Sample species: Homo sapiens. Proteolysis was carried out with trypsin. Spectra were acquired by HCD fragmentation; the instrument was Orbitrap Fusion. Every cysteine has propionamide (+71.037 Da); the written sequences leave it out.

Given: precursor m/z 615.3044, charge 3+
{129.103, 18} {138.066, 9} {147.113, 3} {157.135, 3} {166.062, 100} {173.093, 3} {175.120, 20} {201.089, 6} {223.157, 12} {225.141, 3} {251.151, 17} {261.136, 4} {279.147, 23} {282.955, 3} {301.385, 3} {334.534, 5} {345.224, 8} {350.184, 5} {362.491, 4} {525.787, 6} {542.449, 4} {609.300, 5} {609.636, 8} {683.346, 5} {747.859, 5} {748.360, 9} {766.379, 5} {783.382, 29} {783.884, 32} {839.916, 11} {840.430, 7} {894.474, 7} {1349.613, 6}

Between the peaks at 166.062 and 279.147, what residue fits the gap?
The difference is 113.085, which corresponds to leucine or isoleucine (L/I), residue mass 113.084.

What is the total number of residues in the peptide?
Length: 15 residues.

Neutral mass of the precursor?
(m/z − 1.00728) × 3 = 1842.891 Da.

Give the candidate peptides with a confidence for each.
(+27.99)-HIAEEADRKYEEVAR
Reliability: 0.90

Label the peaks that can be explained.
138.066 -> a1; 166.062 -> b1; 173.093 -> int. AE-CO; 175.120 -> y1; 201.089 -> int. AE; 251.151 -> a2; 261.136 -> b2-H2O; 279.147 -> b2; 345.224 -> y3; 350.184 -> b3; 525.787 -> y8++; 609.300 -> p-H2O+++; 609.636 -> p-NH3+++; 683.346 -> y11++; 747.859 -> y12++; 748.360 -> y6-H2O; 766.379 -> y6; 783.382 -> y13++; 783.884 -> y13++ iso1; 839.916 -> y14++; 894.474 -> y7

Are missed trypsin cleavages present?
missed=2; after R8 and K9.

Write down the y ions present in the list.
y1, y3, y6, y7, y8, y11, y12, y13 and y14.

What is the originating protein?
Tropomyosin alpha-3 chain (TPM3, P06753), residues 154 to 168; the same sequence is also encoded elsewhere (other genes: 1).

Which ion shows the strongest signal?
That peak, m/z 166.062, is b1: the first residue (H), charge 1+.